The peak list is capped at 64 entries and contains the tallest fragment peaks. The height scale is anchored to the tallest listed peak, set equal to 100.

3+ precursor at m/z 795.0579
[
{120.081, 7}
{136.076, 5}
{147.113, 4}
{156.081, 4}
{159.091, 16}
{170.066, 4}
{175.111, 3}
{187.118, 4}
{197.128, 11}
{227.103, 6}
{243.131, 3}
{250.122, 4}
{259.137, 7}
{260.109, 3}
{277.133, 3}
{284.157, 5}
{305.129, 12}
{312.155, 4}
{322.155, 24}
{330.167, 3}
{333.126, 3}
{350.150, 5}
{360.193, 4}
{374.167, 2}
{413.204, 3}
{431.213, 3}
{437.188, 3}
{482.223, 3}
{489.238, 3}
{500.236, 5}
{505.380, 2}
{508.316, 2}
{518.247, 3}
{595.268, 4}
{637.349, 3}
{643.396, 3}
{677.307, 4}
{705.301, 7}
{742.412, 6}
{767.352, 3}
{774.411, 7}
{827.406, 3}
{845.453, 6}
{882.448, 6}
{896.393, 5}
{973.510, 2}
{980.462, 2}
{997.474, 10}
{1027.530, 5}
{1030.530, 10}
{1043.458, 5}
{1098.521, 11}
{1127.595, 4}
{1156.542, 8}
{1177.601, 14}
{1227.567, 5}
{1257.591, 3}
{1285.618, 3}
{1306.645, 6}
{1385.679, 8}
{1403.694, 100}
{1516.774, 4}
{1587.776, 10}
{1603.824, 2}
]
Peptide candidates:
* WYSTLESIPEFGQAHEFLTK (confidence 99%)
Modified residues: none
Elemental formula: C112H159N25O33
Monoisotopic mass: 2382.1532 Da
Cleavages seen: 14 of 19
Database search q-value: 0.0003
Neutral mass: 2382.152 Da
Annotated peaks: {"1403.694": "y12", "322.155": "a2", "159.091": "W immonium", "1177.601": "y10", "1030.530": "y9", "1385.679": "y12-H2O", "120.081": "F immonium", "774.411": "y6", "227.103": "internal PE", "1306.645": "y11", "845.453": "y7", "136.076": "Y immonium", "350.150": "b2", "312.155": "internal LES-H2O", "147.113": "y1", "1516.774": "y13", "637.349": "y5", "243.131": "internal LE", "330.167": "internal LES", "431.213": "internal STLE", "437.188": "b3", "980.462": "b8", "1603.824": "y14", "973.510": "y8", "508.316": "y4"}

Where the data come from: Protease: trypsin.